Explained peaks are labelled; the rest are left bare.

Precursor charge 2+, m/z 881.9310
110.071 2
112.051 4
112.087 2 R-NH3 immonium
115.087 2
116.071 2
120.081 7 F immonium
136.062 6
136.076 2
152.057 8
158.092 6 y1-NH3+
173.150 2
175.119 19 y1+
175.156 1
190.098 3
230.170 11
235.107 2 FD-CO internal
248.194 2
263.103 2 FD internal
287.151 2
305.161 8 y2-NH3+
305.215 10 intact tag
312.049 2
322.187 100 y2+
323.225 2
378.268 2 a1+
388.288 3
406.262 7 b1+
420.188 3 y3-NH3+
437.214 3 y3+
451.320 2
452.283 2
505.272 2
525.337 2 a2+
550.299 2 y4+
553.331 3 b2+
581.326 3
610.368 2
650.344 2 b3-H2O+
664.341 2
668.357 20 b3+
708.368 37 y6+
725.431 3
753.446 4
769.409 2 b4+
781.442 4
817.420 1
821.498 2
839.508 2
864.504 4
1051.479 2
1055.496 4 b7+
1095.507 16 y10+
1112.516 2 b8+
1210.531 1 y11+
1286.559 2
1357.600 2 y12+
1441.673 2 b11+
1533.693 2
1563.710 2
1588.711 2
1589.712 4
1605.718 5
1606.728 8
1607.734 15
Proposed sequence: (+304.21)-TFDTNGDGTIDFR (prob. 0.99)
PTMs: a TMTpro tag on the N-terminus
Calculated mass: 1761.8494 Da
Precursor mass error: -1.1 ppm
Intensity explained: 67%
Backbone bonds with an ion: 10 of 12
Source protein: Hippocalcin-like protein 1 (HPCAL1, P37235)
Organism: Homo sapiens

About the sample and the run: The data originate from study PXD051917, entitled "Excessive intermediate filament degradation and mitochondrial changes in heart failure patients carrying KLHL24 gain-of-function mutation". The sample material stems from Homo sapiens. The proteins underwent trypsin digestion. MS2 spectra: HCD, acquired on Orbitrap Exploris 480.